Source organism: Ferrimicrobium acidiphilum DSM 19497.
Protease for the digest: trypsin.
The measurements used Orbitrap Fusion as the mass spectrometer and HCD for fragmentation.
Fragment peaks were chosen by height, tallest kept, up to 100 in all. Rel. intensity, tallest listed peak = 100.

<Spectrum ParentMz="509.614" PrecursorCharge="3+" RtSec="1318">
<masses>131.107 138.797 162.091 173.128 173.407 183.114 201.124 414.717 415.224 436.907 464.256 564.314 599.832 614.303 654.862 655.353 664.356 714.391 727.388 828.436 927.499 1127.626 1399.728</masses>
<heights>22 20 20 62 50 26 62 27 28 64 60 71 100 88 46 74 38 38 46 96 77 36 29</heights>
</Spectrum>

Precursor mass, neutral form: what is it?
The m/z less the proton mass (1.00728), all multiplied by 3, is 1525.820 Da.

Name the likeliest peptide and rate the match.
VTQATVVTLGSHSAR (99%)

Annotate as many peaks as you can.
y12++ at 599.83, y8+ at 828.44, y6+ at 614.30, y9+ at 927.50, y13-NH3++ at 655.35, y11++ at 564.31, a2+ at 173.13, b2+ at 201.12, y9++ at 464.26, y7+ at 727.39, y13-H2O++ at 654.86, y14++ at 714.39, y11+ at 1127.63, y8++ at 414.72, b2-H2O+ at 183.11

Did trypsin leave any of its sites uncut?
Zero missed sites.

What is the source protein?
Protein-export membrane protein SecF (secF, A0A0D8FY72), residues 106 to 120.

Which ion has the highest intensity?
m/z 599.832 corresponds to y12++, i.e. the last 12 residues (ATVVTLGSHSAR), charge 2+.

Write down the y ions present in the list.
y6, y7, y8, y9, y11, y12 and y14.